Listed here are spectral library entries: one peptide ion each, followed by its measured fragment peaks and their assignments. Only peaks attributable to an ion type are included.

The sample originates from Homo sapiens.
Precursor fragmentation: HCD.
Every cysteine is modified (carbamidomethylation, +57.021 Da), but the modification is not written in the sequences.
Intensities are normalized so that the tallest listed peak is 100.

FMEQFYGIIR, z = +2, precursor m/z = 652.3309
BEGIN PEAKS
(101.071, 6) (immonium Q)
(102.056, 6) (immonium E)
(104.053, 9) (immonium M)
(120.081, 100) (immonium F)
(136.076, 63) (immonium Y)
(175.120, 13) (y1)
(199.180, 41) (int(II-CO))
(227.176, 33) (int(II))
(251.122, 74) (a2)
(279.117, 10) (b2)
(288.202, 8) (y2)
(458.310, 13) (y4)
(621.374, 31) (y5)
(768.437, 23) (y6)
(896.503, 30) (y7)
(1025.538, 37) (y8)
END PEAKS
Match confidence: high

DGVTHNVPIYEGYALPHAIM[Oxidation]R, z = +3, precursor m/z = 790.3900
BEGIN PEAKS
(110.072, 23) (immonium H)
(136.076, 100) (immonium Y)
(173.129, 12) (int(VT-CO))
(175.119, 25) (y1)
(183.149, 12) (int(PI-CO))
(197.129, 10) (int(VP))
(201.123, 17) (int(VT))
(211.144, 10) (int(PI))
(322.173, 13) (y5(2+))
(338.699, 10) (y6-CH4SO(2+))
(370.696, 37) (y6(2+))
(410.702, 10) (b8(2+))
(506.277, 12) (y4)
(510.229, 9) (b5)
(624.274, 11) (b6)
(641.804, 25) (b12(2+))
(676.389, 53) (y6-CH4SO)
(723.342, 49) (b7)
(740.386, 75) (y6)
(769.062, 9) (prec-CH4SO(3+))
(823.915, 10) (y14(2+))
(853.467, 12) (y7)
(860.505, 12) (y8-CH4SO)
(924.502, 12) (y8)
(933.478, 26) (b9)
(1096.535, 12) (b10)
(1282.593, 13) (b12)
END PEAKS
Match confidence: fairly high

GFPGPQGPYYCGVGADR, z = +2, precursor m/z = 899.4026
BEGIN PEAKS
(120.081, 5) (immonium F)
(127.086, 7) (int(PG-CO))
(155.081, 14) (int(PG))
(175.119, 15) (y1)
(177.102, 10) (a2)
(198.124, 5) (int(PQ-CO))
(226.118, 19) (int(PQ))
(283.140, 12) (int(GPQ))
(340.161, 5) (int(GPQG))
(380.192, 19) (int(PGPQ))
(418.204, 16) (y4)
(437.214, 7) (int(PGPQG))
(574.294, 8) (y6)
(579.252, 4) (y10(2+))
(662.785, 6) (y12-H2O(2+))
(671.794, 5) (y12(2+))
(711.805, 11) (y13-NH3(2+))
(720.321, 29) (y13(2+))
(734.324, 23) (y7)
(748.829, 9) (y14(2+))
(797.358, 47) (y15(2+))
(897.387, 17) (y8)
(1060.452, 8) (y9)
(1157.503, 61) (y10)
(1214.524, 100) (y11)
(1325.549, 7) (y12-NH3)
(1342.580, 15) (y12)
(1439.638, 14) (y13)
(1496.658, 26) (y14)
(1593.707, 8) (y15)
END PEAKS
Match confidence: high

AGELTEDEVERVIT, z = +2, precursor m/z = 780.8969
BEGIN PEAKS
(101.071, 15) (a2)
(102.056, 49) (y1-H2O)
(129.066, 68) (b2)
(187.072, 27) (int(GE))
(215.140, 24) (y2-H2O)
(230.115, 16) (a3)
(233.150, 8) (y2)
(243.135, 16) (int(EL))
(245.078, 7) (int(ED))
(258.110, 100) (b3)
(300.156, 17) (int(GEL))
(371.196, 8) (b4)
(488.320, 17) (y4)
(514.266, 8) (int(EVER))
(716.432, 18) (y6)
(845.475, 28) (y7)
(960.503, 36) (y8)
(1071.534, 20) (y9-H2O)
(1089.548, 34) (y9)
(1190.595, 50) (y10)
(1303.687, 13) (y11)
END PEAKS
Match confidence: high